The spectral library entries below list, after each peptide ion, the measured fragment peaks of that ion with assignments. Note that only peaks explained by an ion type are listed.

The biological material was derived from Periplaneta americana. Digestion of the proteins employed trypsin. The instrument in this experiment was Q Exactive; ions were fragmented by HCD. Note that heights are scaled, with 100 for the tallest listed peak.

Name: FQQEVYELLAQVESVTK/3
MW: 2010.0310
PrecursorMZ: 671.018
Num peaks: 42
101.071 11 imm(Q)
102.055 24 imm(E)
120.081 25 imm(F)
130.087 4 y1-17
136.076 30 imm(Y)
147.113 13 y1
185.129 4 int LA
200.103 21 int AQ
227.175 4 int LL
229.118 4 int EV
230.150 4 y2-18
248.161 32 y2
257.125 4 int QQ
258.108 5 int QE
276.134 15 b2
293.114 20 int YE
313.187 5 int LAQ
316.151 4 int VES
339.165 5 int QEV-18
347.227 4 y3
357.176 14 int QEV
386.168 5 int QQE
386.714 4 y7-18(2+)
404.193 6 b3
406.198 4 int YEL
434.261 38 y4
533.234 14 b4
563.302 46 y5
614.295 4 b5-18
632.303 36 b5
662.372 49 y6
772.415 12 y7-18
773.403 26 y7-17
790.430 43 y7
795.369 21 b6
861.467 100 y8
906.401 5 b7-18
907.375 14 b7-17
924.407 60 b7
957.516 4 y9-17
974.551 32 y9
1037.494 31 b8
Probability correct: 99%